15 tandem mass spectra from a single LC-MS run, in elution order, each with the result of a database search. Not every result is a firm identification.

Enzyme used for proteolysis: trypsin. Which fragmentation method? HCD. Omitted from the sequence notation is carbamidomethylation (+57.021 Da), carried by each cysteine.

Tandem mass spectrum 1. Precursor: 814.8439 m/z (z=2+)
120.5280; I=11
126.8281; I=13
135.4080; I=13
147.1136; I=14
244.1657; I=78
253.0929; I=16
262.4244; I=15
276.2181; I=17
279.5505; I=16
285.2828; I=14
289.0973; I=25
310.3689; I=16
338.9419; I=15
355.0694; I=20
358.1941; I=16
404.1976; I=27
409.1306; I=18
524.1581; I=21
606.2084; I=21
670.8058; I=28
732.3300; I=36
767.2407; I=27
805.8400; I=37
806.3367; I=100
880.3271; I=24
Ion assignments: 147.1136: y1, 244.1657: y2, 253.0929: internal HD, 289.0973: b2, 404.1976: y3, 409.1306: b3-NH3, 524.1581: b4-NH3, 670.8058: y11++, 732.3300: y6, 767.2407: b6-NH3, 805.8400: prec-H2O++, 806.3367: prec-NH3++, 880.3271: b7-NH3
Putative peptide: QCHDENIAEQCPK
Confidence: very likely, 90%
Competing matches: none in contention
PTMs: only the fixed ones
Monoisotopic mass: 1627.6719 Da
Precursor mass error: +0.8 ppm
Cleavages seen: 5 of 12

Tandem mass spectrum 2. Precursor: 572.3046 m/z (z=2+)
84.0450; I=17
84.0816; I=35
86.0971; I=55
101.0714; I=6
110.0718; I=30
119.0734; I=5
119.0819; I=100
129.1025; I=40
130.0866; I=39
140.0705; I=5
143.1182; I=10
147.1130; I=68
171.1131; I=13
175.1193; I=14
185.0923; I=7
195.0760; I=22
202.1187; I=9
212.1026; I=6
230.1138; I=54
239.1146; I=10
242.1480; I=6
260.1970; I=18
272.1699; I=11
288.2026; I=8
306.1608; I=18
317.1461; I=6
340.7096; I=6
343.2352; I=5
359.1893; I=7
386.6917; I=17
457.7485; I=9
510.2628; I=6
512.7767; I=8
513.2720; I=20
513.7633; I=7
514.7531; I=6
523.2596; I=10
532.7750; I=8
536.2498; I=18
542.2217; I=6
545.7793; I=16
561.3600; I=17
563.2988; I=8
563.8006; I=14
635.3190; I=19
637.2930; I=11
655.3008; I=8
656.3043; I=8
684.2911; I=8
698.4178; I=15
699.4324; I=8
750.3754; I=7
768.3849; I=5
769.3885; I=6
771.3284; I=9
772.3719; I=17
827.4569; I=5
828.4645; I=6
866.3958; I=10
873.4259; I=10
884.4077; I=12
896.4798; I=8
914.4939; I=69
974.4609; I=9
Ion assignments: 84.0450: Imm-E-H2O, 84.0816: Imm-K-NH3, 86.0971: Imm-L/I, 101.0714: Imm-Q, 110.0718: Imm-H, 129.1025: y1-H2O, 130.0866: y1-NH3, 147.1130: y1, 202.1187: a2, 212.1026: b2-H2O, 230.1138: b2, 239.1146: internal HT, 260.1970: y2, 317.1461: b3, 340.7096: y6-H2O++, 457.7485: y8++, 512.7767: y9-H2O++, 513.2720: y9-NH3++, 561.3600: y5, 563.2988: prec-H2O++, 656.3043: a6, 684.2911: b6, 698.4178: y6, 771.3284: b7, 827.4569: y7, 866.3958: b8-H2O, 884.4077: b8, 896.4798: y8-H2O, 914.4939: y8
Putative peptide: TQSEHTSLLK
Confidence: near certain, 99%
Competing matches: none in contention
PTMs: none
Monoisotopic mass: 1142.5932 Da
Precursor mass error: +1.3 ppm
Cleavages seen: 8 of 9

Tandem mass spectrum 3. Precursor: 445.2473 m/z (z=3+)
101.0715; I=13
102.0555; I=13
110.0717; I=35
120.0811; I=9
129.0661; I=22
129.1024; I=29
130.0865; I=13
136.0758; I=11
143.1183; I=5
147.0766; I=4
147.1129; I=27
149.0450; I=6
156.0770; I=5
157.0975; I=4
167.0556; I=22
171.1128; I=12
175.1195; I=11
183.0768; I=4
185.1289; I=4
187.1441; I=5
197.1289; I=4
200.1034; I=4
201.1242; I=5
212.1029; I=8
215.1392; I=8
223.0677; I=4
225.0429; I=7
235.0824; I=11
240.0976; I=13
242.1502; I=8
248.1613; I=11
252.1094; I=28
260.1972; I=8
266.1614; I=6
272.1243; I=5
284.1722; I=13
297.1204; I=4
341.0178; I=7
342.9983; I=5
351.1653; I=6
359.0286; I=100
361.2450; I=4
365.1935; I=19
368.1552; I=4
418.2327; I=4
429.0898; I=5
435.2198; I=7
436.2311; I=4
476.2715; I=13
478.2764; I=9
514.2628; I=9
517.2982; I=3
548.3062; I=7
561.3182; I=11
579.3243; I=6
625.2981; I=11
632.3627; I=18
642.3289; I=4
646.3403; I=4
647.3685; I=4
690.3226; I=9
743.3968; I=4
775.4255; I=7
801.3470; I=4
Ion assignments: 101.0715: Imm-Q, 102.0555: Imm-E, 110.0717: Imm-H, 129.1024: y1-H2O, 130.0865: y1-NH3, 147.1129: y1, 235.0824: b2-NH3, 252.1094: b2, 266.1614: y2-H2O, 284.1722: y2, 365.1935: b3, 368.1552: internal TEH, 476.2715: y8-H2O++, 478.2764: b4, 514.2628: y4, 561.3182: b5-H2O, 579.3243: b5, 625.2981: y5-NH3
Putative peptide: NHIITLQTEHK
Confidence: near certain, 99%
Competing matches: none in contention
PTMs: none
Monoisotopic mass: 1332.7150 Da
Precursor mass error: +3.8 ppm
Cleavages seen: 7 of 10

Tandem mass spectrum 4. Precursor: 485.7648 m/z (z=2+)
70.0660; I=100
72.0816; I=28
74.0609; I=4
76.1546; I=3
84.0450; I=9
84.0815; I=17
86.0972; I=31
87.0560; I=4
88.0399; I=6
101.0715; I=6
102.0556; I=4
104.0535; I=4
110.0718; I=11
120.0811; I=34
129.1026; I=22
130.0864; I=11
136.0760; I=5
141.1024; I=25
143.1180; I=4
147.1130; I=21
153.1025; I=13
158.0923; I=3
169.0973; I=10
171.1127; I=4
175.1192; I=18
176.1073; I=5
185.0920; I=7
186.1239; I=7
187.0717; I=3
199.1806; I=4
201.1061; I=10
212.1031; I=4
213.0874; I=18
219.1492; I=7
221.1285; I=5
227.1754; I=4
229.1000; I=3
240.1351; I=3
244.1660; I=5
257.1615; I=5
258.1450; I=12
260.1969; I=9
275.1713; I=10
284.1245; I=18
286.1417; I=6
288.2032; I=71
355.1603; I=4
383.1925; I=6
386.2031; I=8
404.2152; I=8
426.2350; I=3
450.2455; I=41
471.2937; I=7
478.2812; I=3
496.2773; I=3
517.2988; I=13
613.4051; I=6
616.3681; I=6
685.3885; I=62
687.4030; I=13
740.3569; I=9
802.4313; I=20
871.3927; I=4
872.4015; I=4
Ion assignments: 70.0660: Imm-P, 72.0816: Imm-V, 84.0450: Imm-E-H2O, 84.0815: Imm-K-NH3, 86.0972: Imm-L/I, 88.0399: Imm-D, 101.0715: Imm-Q, 102.0556: Imm-E, 129.1026: y1-H2O, 130.0864: y1-NH3, 141.1024: a2, 143.1180: internal AV-CO, 147.1130: y1, 169.0973: b2, 171.1127: internal AV, 185.0920: internal PD-CO, 187.0717: internal DA, 213.0874: internal PD, 257.1615: y2-H2O, 258.1450: y2-NH3, 275.1713: y2, 284.1245: b3, 286.1417: internal DAV, 355.1603: b4, 383.1925: internal PDAV, 386.2031: y3-H2O, 404.2152: y3, 450.2455: y8++, 496.2773: internal PDAVI, 517.2988: y4, 616.3681: y5, 687.4030: y6, 802.4313: y7
Putative peptide: APDAVIEQK
Confidence: near certain, 99%
Competing matches: none in contention
PTMs: none
Monoisotopic mass: 969.5131 Da
Precursor mass error: +2.0 ppm
Cleavages seen: 8 of 8

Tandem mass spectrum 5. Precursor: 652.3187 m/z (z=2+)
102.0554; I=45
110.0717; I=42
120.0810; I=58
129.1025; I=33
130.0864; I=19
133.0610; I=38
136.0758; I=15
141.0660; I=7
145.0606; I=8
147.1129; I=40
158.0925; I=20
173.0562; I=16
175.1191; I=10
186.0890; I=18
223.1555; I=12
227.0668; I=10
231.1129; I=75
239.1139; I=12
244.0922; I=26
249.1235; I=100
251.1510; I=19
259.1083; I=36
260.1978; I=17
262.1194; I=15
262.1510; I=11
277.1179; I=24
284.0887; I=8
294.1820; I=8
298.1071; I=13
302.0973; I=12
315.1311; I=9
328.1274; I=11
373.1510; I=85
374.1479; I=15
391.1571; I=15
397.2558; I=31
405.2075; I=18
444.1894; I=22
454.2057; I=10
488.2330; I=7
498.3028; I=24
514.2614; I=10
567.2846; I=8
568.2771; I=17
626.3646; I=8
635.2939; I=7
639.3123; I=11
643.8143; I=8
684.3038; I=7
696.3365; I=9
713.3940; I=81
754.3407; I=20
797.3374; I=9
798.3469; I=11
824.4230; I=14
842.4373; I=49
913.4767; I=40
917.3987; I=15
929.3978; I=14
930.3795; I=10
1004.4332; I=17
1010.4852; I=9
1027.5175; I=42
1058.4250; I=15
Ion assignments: 102.0554: a1, 110.0717: Imm-H, 120.0810: Imm-F, 129.1025: y1-H2O, 130.0864: y1-NH3, 147.1129: y1, 158.0925: internal NA-CO, 186.0890: internal NA, 223.1555: internal HL-CO, 239.1139: internal TH, 249.1235: a2, 251.1510: internal HL, 259.1083: b2-H2O, 260.1978: y2, 262.1194: internal FN, 277.1179: b2, 315.1311: internal NAE, 373.1510: b3-H2O, 391.1571: b3, 397.2558: y3, 444.1894: b4-H2O, 454.2057: internal SQTH, 498.3028: y4, 514.2614: y9++, 626.3646: y5, 713.3940: y6, 824.4230: y7-H2O, 842.4373: y7, 913.4767: y8, 1010.4852: y9-NH3, 1027.5175: y9
Putative peptide: EFNAESQTHLK
Confidence: near certain, 99%
Competing matches: none in contention
PTMs: none
Monoisotopic mass: 1302.6204 Da
Precursor mass error: +1.9 ppm
Cleavages seen: 9 of 10
Probably co-isolated: DGESYDAYGNSK (2+, m/z 653.27): 173.0562: b2, 302.0973: b3, 405.2075: y4, 568.2771: y5, 639.3123: y6, 754.3407: y7, 917.3987: y8, 1004.4332: y9

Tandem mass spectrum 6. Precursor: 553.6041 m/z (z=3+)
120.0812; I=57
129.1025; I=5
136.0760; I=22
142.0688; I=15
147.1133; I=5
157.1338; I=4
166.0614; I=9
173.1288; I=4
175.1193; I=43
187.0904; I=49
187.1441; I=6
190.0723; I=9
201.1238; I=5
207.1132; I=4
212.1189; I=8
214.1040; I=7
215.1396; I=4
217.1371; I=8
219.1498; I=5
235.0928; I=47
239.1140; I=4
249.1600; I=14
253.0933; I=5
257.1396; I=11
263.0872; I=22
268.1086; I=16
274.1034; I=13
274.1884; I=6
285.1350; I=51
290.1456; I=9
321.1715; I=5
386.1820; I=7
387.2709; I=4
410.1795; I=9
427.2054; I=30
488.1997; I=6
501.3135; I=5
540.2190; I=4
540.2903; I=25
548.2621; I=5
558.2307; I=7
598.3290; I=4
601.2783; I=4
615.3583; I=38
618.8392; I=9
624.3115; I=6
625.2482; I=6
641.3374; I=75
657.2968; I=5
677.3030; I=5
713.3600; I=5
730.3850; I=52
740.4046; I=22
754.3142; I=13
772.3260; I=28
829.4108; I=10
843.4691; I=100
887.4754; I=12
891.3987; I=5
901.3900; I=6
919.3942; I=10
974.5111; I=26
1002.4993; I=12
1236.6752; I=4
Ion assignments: 120.0812: Imm-F, 173.1288: internal VT-CO, 175.1193: y1, 187.1441: internal TL-CO, 201.1238: internal VT, 214.1040: y3++, 215.1396: internal TL, 239.1140: internal HT, 253.0933: internal HD, 257.1396: a2, 274.1034: internal TGD, 285.1350: b2, 290.1456: y2, 321.1715: y5++, 386.1820: b3, 410.1795: y3-NH3, 427.2054: y3, 540.2190: b5-H2O, 540.2903: y4, 558.2307: b5, 624.3115: y5-NH3, 641.3374: y5, 657.2968: b6, 740.4046: y6, 754.3142: b7-H2O, 772.3260: b7, 887.4754: y7, 891.3987: a8, 901.3900: b8-H2O, 919.3942: b8, 1002.4993: y8
Putative peptide: FHTGDVDFVTLHDR
Confidence: near certain, 99%
Competing matches: none in contention
PTMs: none
Monoisotopic mass: 1657.7849 Da
Precursor mass error: +3.4 ppm
Cleavages seen: 11 of 13

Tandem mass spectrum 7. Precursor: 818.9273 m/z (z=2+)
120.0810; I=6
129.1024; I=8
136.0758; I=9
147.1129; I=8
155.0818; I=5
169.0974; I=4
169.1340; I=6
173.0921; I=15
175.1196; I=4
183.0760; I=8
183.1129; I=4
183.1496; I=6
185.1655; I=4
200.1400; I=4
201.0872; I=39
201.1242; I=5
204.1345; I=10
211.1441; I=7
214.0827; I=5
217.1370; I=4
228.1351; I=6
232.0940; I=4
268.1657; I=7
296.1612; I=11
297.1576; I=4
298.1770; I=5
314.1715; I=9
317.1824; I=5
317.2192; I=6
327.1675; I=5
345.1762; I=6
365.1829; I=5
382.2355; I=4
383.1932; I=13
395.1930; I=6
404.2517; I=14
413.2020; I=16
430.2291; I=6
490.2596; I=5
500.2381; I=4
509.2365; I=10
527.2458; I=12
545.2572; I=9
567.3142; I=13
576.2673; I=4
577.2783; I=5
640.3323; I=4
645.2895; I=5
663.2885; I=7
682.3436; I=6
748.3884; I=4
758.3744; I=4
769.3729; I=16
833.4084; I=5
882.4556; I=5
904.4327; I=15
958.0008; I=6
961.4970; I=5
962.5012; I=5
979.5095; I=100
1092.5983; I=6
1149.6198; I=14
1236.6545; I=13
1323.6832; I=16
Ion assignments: 129.1024: y1-H2O, 136.0758: Imm-Y, 147.1129: y1, 173.0921: a2, 183.0760: b2-H2O, 183.1129: internal LS-H2O, 183.1496: internal LP-CO, 201.0872: b2, 201.1242: internal LS, 204.1345: y2, 211.1441: internal LP, 214.0827: internal SSG-H2O, 232.0940: internal SSG, 268.1657: internal GLP, 296.1612: b3-H2O, 298.1770: internal PLS, 314.1715: b3, 317.2192: y3, 345.1762: internal LSSG, 383.1932: b4-H2O, 404.2517: y4, 413.2020: internal PLSD, 490.2596: y9++, 527.2458: b6-H2O, 545.2572: b6, 567.3142: y5, 576.2673: internal PLSDY, 640.3323: b7-H2O, 682.3436: y6, 769.3729: y7, 882.4556: y8, 961.4970: y9-H2O, 962.5012: y9-H2O 13C, 979.5095: y9, 1092.5983: y10, 1149.6198: y11, 1236.6545: y12, 1323.6832: y13
Putative peptide: EALSSGLPLSDYSLGK
Confidence: near certain, 99%
Competing matches: none in contention
PTMs: none
Monoisotopic mass: 1635.8356 Da
Precursor mass error: +2.7 ppm
Cleavages seen: 14 of 15

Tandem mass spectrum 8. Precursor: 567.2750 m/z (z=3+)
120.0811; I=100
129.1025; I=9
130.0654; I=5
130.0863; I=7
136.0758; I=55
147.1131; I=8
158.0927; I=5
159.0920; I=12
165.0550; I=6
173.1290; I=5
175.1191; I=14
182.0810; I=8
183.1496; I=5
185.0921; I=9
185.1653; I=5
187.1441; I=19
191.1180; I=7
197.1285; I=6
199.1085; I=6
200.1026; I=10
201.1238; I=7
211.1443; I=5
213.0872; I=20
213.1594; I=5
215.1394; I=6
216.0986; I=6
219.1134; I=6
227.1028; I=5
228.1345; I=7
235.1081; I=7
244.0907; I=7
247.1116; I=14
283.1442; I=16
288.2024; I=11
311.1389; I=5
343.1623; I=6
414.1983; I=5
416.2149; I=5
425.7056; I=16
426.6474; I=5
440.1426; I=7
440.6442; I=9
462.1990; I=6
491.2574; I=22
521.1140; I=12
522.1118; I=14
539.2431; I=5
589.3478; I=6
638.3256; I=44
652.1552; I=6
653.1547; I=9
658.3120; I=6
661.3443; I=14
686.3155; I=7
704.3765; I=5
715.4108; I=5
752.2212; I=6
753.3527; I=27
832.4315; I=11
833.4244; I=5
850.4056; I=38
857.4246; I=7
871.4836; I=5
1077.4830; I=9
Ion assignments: 120.0811: Imm-F, 158.0927: y1-NH3, 175.1191: y1, 191.1180: a2, 219.1134: b2, 343.1623: internal NEV, 414.1983: internal ANEV, 425.7056: y8++, 462.1990: b4, 491.2574: y5, 638.3256: y6, 686.3155: b7-NH3, 753.3527: y7, 850.4056: b8
Putative peptide: FANEVAAFPDFGTTGR
Confidence: very likely, 90%
Competing matches: none in contention
PTMs: none
Monoisotopic mass: 1698.8002 Da
Precursor mass error: +1.8 ppm
Cleavages seen: 7 of 15

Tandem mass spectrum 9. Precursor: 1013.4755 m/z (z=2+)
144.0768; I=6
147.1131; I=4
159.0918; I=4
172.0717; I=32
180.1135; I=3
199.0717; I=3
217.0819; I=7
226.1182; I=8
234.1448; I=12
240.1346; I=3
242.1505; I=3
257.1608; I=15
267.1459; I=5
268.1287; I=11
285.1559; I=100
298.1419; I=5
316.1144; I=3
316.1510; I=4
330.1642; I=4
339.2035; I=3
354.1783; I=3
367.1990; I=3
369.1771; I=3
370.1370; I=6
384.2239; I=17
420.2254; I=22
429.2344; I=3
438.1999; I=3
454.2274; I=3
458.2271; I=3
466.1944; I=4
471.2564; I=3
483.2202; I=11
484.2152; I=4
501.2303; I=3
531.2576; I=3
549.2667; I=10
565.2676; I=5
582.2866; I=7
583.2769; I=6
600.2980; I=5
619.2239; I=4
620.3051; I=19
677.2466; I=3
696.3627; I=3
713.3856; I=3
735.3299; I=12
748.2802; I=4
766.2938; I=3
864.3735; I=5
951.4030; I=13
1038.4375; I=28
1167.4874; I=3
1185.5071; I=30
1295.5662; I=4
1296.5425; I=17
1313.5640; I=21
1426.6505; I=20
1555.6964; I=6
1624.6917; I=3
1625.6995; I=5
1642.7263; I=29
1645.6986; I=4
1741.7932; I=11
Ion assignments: 144.0768: a2, 147.1131: y1, 159.0918: Imm-W, 172.0717: b2, 199.0717: internal SE-H2O, 217.0819: internal SE, 234.1448: y2, 242.1505: internal IQ, 257.1608: a3, 267.1459: b3-H2O, 268.1287: b3-NH3, 285.1559: b3, 298.1419: internal VSE-H2O, 316.1144: internal EDA, 316.1510: internal VSE, 330.1642: internal SEI, 367.1990: b4-NH3, 384.2239: b4, 420.2254: y3, 429.2344: internal LVSE, 454.2274: b5-NH3, 458.2271: internal SEIQ, 471.2564: b5, 531.2576: y4-H2O, 549.2667: y4, 582.2866: b6-H2O, 583.2769: b6-NH3, 600.2980: b6, 620.3051: y5, 696.3627: b7-NH3, 713.3856: b7, 735.3299: y6, 864.3735: y7, 951.4030: y8, 1038.4375: y9, 1167.4874: y10-H2O, 1185.5071: y10, 1295.5662: y11-H2O, 1296.5425: y11-NH3, 1313.5640: y11, 1426.6505: y12, 1555.6964: y13, 1625.6995: y14-NH3, 1642.7263: y14, 1741.7932: y15
Putative peptide: NGLVSEIQFSSEDAEWSK
Confidence: near certain, 99%
Competing matches: none in contention
PTMs: none
Monoisotopic mass: 2024.9327 Da
Precursor mass error: +1.8 ppm
Cleavages seen: 16 of 17

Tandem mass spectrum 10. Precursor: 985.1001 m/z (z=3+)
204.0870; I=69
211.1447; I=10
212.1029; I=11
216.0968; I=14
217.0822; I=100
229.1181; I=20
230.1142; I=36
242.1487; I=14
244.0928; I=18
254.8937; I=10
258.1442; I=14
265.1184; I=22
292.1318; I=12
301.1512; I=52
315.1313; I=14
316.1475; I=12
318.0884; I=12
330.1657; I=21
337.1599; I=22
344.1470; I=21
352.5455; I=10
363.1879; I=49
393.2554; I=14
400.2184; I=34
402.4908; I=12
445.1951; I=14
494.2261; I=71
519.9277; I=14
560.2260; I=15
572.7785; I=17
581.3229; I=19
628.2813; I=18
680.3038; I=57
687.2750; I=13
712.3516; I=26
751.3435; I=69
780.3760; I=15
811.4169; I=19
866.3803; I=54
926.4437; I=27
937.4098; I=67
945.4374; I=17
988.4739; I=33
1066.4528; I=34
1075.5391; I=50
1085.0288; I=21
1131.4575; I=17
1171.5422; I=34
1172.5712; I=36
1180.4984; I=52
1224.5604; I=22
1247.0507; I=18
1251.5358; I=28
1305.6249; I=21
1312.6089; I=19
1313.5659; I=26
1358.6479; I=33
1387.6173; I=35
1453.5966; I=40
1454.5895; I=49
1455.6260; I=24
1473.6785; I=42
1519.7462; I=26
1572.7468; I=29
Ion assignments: 216.0968: internal NE-CO, 217.0822: b2, 229.1181: internal DL, 242.1487: internal LQ, 244.0928: internal NE, 258.1442: y2-H2O, 292.1318: internal QY, 315.1313: internal ANE, 330.1657: b3, 337.1599: internal QAH, 344.1470: internal DLD, 363.1879: y3, 400.2184: internal SLQA, 445.1951: b4, 494.2261: y4, 560.2260: b5, 680.3038: y5, 751.3435: y6, 866.3803: y7, 937.4098: y8, 1066.4528: y9, 1180.4984: y10, 1224.5604: b11, 1251.5358: y11, 1387.6173: b12, 1453.5966: y13, 1454.5895: y13 13C
Putative peptide: TDLDDSLQAHQYLSDANEADAWMSEK
Confidence: near certain, 99%
Competing matches: none in contention
PTMs: none
Monoisotopic mass: 2952.2720 Da
Precursor mass error: +2.2 ppm
Cleavages seen: 16 of 25

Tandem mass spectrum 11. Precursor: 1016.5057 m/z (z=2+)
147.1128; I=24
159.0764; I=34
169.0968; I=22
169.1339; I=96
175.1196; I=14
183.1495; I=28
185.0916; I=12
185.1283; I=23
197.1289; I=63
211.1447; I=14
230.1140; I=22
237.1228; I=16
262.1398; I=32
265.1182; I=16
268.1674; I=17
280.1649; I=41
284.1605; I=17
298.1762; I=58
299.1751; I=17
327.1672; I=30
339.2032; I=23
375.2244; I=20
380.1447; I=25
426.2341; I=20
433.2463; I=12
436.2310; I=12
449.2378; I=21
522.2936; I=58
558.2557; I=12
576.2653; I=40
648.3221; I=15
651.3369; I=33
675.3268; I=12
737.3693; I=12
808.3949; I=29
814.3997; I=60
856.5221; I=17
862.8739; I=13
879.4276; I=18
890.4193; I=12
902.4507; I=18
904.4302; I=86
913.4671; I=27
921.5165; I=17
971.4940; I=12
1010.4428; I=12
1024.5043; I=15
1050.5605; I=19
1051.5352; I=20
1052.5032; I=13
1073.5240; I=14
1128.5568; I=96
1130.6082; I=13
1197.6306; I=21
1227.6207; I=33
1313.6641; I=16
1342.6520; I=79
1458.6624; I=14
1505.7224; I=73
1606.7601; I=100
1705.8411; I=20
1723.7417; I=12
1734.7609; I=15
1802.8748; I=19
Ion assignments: 147.1128: y1, 159.0764: b2, 169.0968: internal AP, 169.1339: internal PV-CO, 197.1289: internal PV, 230.1140: b3, 237.1228: internal TY-CO, 262.1398: y2, 265.1182: internal TY, 268.1674: internal APV, 280.1649: internal PVT-H2O, 298.1762: internal PVT, 327.1672: b4, 339.2032: internal AAPV, 375.2244: y3, 380.1447: internal TYD, 426.2341: b5, 522.2936: y4, 576.2653: internal PVTYD, 651.3369: y5, 814.3997: y6, 913.4671: y7, 1024.5043: y8-NH3, 1128.5568: y9, 1227.6207: y10, 1342.6520: y11, 1505.7224: y12, 1606.7601: y13, 1705.8411: y14, 1802.8748: y15
Putative peptide: SAAPVTYDVSQVYEFLDK
Confidence: near certain, 99%
Competing matches: none in contention
PTMs: none
Monoisotopic mass: 2030.9837 Da
Precursor mass error: +6.5 ppm
Cleavages seen: 15 of 17

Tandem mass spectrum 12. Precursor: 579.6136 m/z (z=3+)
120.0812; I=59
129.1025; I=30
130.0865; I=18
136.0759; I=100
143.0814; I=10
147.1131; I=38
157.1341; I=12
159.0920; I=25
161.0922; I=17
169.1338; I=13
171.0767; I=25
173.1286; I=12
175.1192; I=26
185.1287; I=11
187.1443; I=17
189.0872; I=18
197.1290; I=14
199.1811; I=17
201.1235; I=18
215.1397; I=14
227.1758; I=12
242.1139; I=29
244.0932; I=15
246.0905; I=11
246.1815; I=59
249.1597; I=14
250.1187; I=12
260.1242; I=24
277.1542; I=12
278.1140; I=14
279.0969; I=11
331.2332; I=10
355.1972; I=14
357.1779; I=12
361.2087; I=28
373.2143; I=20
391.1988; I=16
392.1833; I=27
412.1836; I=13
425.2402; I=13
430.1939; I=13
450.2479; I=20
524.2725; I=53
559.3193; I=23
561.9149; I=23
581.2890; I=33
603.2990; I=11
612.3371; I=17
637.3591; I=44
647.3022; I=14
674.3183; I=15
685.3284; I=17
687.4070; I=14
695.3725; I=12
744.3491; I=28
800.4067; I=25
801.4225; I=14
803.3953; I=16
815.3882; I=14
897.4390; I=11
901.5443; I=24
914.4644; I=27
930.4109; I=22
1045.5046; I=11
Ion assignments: 129.1025: y1-H2O, 130.0865: y1-NH3, 136.0759: Imm-Y, 147.1131: y1, 157.1341: internal AI-CO, 161.0922: a2, 171.0767: b2-H2O, 185.1287: internal AI, 187.1443: internal IT-CO, 189.0872: b2, 197.1290: internal IT-H2O, 215.1397: internal IT, 242.1139: b3-H2O, 246.0905: internal MN, 246.1815: y2, 249.1597: internal YL-CO, 250.1187: internal NY-CO, 260.1242: b3, 277.1542: internal YL, 278.1140: internal NY, 279.0969: internal YD, 355.1972: b4-H2O, 361.2087: y3, 391.1988: internal NYL, 392.1833: internal LYD, 524.2725: y4, 637.3591: y5, 674.3183: b7-H2O, 897.4390: y7-NH3, 914.4644: y7, 1045.5046: y8
Putative peptide: TSAITSMMNYLYDVK
Confidence: near certain, 99%
Competing matches: none in contention
PTMs: none
Monoisotopic mass: 1735.8161 Da
Precursor mass error: +1.7 ppm
Cleavages seen: 9 of 14

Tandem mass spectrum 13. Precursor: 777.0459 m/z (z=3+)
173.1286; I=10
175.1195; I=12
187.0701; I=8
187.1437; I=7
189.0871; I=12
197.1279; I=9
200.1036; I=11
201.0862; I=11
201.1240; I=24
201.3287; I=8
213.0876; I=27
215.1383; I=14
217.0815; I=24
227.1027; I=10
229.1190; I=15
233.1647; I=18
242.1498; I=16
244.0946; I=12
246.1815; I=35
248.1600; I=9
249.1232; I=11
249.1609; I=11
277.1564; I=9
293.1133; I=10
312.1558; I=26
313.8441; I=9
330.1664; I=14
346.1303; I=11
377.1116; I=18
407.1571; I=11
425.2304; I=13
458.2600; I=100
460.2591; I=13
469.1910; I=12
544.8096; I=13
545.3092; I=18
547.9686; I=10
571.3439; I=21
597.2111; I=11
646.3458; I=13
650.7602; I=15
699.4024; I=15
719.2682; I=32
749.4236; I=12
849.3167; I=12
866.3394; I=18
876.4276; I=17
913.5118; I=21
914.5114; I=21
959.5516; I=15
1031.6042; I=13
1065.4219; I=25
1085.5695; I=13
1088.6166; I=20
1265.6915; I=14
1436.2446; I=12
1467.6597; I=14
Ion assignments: 246.1815: y2, 312.1558: internal PDV, 330.1664: internal TDL, 377.1116: b3, 458.2600: y4, 571.3439: y5, 699.4024: y6, 719.2682: b6, 849.3167: b7-NH3, 866.3394: b7, 959.5516: y8, 1065.4219: b9
Putative peptide: CTDLDNFAQYAAFLQIPDVK
Confidence: very likely, 90%
Competing matches: none in contention
PTMs: only the fixed ones
Monoisotopic mass: 2328.1096 Da
Precursor mass error: +2.7 ppm
Cleavages seen: 9 of 19

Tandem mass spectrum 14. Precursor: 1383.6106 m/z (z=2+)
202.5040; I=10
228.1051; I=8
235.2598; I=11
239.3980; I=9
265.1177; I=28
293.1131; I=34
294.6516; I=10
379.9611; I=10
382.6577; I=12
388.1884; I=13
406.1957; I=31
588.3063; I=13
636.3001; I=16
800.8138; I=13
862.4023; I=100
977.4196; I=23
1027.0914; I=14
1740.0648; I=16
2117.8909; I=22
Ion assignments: 265.1177: a2, 293.1131: b2, 388.1884: b3-H2O, 406.1957: b3, 636.3001: y5, 862.4023: y7, 977.4196: y8
Putative peptide: EYILMSIEDGFCSLMDPESCELK
Confidence: toss-up, 60%
Competing matches: none in contention

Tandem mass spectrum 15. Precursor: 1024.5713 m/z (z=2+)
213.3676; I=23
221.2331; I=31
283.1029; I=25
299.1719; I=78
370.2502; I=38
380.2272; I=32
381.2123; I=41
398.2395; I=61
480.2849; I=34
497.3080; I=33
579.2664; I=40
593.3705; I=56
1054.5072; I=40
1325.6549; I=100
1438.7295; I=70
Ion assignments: 299.1719: b3, 380.2272: b4-H2O, 381.2123: b4-NH3, 398.2395: b4, 480.2849: b5-NH3, 497.3080: b5, 579.2664: y5, 593.3705: b6-NH3, 1054.5072: y9, 1325.6549: y12, 1438.7295: y13
Putative peptide: QGLVVLLGTLAQYIDSTEK
Confidence: very likely, 90%
Competing matches: none in contention
PTMs: none
Monoisotopic mass: 2047.1201 Da
Precursor mass error: +3.9 ppm
Cleavages seen: 7 of 18